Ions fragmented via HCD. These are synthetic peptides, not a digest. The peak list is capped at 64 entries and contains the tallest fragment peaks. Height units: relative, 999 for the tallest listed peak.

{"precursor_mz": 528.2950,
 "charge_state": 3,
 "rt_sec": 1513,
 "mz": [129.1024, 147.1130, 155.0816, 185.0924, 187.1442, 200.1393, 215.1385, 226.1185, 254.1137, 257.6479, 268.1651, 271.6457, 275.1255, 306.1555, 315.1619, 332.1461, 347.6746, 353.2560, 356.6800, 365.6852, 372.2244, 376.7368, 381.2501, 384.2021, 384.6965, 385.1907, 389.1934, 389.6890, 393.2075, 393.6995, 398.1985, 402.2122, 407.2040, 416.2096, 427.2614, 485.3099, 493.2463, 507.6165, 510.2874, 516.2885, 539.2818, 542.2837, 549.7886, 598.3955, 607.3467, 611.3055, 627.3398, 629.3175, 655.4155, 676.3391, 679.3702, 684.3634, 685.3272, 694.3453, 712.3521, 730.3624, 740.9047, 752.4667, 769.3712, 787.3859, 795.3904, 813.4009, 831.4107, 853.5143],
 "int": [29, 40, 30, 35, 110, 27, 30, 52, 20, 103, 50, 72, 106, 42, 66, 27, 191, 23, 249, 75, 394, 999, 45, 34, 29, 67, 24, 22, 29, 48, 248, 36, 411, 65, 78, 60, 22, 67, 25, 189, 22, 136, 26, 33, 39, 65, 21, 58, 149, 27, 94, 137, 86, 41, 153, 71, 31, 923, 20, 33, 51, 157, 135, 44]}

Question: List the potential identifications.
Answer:
1) HHGPISTTPGIIPQK | secure, 99%

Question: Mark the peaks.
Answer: 147.1130 [y1] | 372.2244 [y3] | 485.3099 [y4] | 598.3955 [y5] | 655.4155 [y6] | 752.4667 [y7] | 376.7368 [y7++] | 853.5143 [y8] | 427.2614 [y8++] | 275.1255 [b2] | 332.1461 [b3] | 542.2837 [b5] | 271.6457 [b5++] | 629.3175 [b6] | 315.1619 [b6++] | 730.3624 [b7] | 365.6852 [b7++] | 831.4107 [b8] | 416.2096 [b8++] | 493.2463 [b10++] | 549.7886 [b11++] | 129.1024 [y1-H2O] | 611.3055 [b6-H2O] | 306.1555 [b6-H2O++] | 712.3521 [b7-H2O] | 356.6800 [b7-H2O++] | 813.4009 [b8-H2O] | 407.2040 [b8-H2O++] | 155.0816 [int GP] | 226.1185 [int PQ] | 268.1651 [int GPI] | 381.2501 [int PGII]

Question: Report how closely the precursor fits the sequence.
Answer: Error in ppm: +0.3 (calculated m/z 528.2949).

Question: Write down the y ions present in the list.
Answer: y1, y3, y4, y5, y6, y7 and y8.

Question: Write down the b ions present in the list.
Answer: b2, b3, b5, b6, b7, b8, b10 and b11.

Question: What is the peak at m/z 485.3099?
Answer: m/z 485.3099 is due to y4, that is, the last 4 residues (IPQK), charge 1+.